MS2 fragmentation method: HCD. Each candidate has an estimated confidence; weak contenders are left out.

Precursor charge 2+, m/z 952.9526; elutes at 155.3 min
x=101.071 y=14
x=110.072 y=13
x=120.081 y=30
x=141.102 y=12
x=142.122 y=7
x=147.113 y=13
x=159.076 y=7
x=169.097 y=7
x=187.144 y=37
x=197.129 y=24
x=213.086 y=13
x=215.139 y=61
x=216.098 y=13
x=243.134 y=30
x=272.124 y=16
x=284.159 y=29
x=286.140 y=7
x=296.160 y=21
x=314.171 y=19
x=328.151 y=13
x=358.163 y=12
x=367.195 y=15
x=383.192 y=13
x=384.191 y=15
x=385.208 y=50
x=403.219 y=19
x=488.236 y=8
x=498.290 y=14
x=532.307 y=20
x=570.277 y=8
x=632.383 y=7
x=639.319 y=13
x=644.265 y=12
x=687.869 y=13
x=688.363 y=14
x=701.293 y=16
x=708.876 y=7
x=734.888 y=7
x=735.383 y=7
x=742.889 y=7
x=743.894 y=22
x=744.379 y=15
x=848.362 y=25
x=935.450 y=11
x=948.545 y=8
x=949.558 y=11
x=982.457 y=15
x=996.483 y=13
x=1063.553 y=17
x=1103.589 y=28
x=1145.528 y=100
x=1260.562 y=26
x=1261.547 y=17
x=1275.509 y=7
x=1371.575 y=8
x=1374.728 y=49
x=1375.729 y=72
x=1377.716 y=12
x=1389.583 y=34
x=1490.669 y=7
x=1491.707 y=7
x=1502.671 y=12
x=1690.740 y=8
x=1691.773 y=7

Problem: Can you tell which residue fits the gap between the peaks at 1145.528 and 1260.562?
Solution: Gap 115.034: aspartate (D), residue mass 115.027.

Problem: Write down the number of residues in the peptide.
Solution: 17 residues.

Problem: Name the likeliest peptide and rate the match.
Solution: ITSTIEDPSIFGHVEEM
Probability correct: 0.99
Not ruled out: none

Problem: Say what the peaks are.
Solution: immonium H (110.072); immonium F (120.081); a2+ (187.144); b2-H2O+ (197.129); int DP (213.086); b2+ (215.139); int IE (243.134); b3-H2O+ (284.159); int IED (358.163); b4-H2O+ (385.208); b4+ (403.219); b5-H2O+ (498.290); y5+ (644.265); y6+ (701.293); y7+ (848.362); y10+ (1145.528); y11+ (1260.562); y12-H2O+ (1371.575); y12+ (1389.583); y13+ (1502.671); y15+ (1690.740)

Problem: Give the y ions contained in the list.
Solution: y5, y6, y7, y10, y11, y12, y13 and y15.

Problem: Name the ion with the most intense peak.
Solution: The signal at m/z 1145.528 is annotated y10+: the last 10 residues (PSIFGHVEEM), charge 1+.

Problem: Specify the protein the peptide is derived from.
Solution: Acyl-CoA synthetase short-chain family member 3, mitochondrial (ACSS3, Q9H6R3), residues 666 to 682.